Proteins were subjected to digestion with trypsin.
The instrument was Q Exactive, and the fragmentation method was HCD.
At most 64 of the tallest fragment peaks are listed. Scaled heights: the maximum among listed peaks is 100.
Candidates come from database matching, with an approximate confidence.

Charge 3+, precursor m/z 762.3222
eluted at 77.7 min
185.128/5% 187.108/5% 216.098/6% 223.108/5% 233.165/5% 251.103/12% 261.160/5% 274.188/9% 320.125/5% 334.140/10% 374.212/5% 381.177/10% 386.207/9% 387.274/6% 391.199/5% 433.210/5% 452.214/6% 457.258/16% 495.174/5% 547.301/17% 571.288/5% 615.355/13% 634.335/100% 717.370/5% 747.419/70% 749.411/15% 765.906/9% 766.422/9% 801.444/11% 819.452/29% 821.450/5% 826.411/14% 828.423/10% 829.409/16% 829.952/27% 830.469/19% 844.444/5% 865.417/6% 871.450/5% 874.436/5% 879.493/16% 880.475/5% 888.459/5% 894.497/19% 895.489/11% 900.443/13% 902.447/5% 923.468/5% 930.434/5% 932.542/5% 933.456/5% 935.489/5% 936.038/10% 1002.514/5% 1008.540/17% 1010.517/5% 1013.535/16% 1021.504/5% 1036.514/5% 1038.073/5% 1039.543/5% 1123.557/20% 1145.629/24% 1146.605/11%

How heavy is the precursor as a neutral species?
M = (m/z − 1.00728) × 3 = 2283.945 Da.

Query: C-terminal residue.
Arginine, written R.

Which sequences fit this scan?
{"YSDESGNM(ox)DFDNFISC(cam)LVR": "99%"}

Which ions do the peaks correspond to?
223.11: a2+, 251.10: b2+, 274.19: y2+, 374.21: y6++, 387.27: y3+, 495.17: b4+, 547.30: y4+, 634.34: y5+, 747.42: y6+, 894.50: y7+, 1008.54: y8+, 1123.56: y9+

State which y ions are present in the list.
y2, y3, y4, y5, y6, y7, y8 and y9.